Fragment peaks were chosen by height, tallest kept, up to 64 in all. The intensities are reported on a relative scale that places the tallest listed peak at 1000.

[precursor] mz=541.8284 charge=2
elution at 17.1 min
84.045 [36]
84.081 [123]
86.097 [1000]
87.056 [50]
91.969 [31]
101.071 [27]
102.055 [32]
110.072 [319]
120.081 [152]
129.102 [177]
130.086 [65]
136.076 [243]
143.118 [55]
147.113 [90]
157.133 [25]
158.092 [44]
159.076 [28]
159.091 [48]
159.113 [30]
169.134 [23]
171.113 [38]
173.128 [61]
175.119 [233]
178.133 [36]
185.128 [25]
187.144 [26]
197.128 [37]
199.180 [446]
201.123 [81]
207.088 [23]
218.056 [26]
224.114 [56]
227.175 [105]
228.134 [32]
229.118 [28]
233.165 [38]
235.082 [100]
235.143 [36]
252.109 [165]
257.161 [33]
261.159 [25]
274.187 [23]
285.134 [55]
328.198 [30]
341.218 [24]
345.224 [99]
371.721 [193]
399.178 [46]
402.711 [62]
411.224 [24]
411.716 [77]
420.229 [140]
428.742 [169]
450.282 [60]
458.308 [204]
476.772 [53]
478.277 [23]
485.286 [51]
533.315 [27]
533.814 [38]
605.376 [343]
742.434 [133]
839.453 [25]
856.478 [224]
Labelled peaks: 175.119 [y1 +R], 274.187 [y2 +V], 345.224 [y3 +A], 458.308 [y4 +I], 605.376 [y5 +F], 742.434 [y6 +H], 371.721 [y6++], 856.478 [y7 +N], 428.742 [y7++], 485.286 [y8++ +I], 227.175 [b2 +LI], 341.218 [b3 +N], 478.277 [b4 +H], 158.092 [y1-NH3], 257.161 [y2-NH3], 328.198 [y3-NH3], 839.453 [y7-NH3], 420.229 [y7-NH3++], 476.772 [y8-NH3++], 199.180 [a2], 450.282 [a4], 533.315 [precursor-NH3++], 143.118 [internal-AV-CO], 157.133 [internal-IA-CO], 171.113 [internal-AV], 185.128 [internal-IA], 224.114 [internal-NH-CO], 228.134 [internal-IN], 233.165 [internal-FI-CO], 252.109 [internal-NH], 261.159 [internal-FI], 285.134 [internal-HF], 399.178 [internal-NHF], 86.097 [L/I immonium], 87.056 [N immonium], 110.072 [H immonium], 120.081 [F immonium]
Sequences that fit:
1. LINHFIAVR	0.99
Modified residues: none
Molecular formula: C51H83N15O11
Precursor mass error: +2.4 ppm
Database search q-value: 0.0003
Observed mass: 1081.642 Da

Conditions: The proteins were cleaved with trypsin. Fragment spectra were generated by HCD and measured on Q Exactive.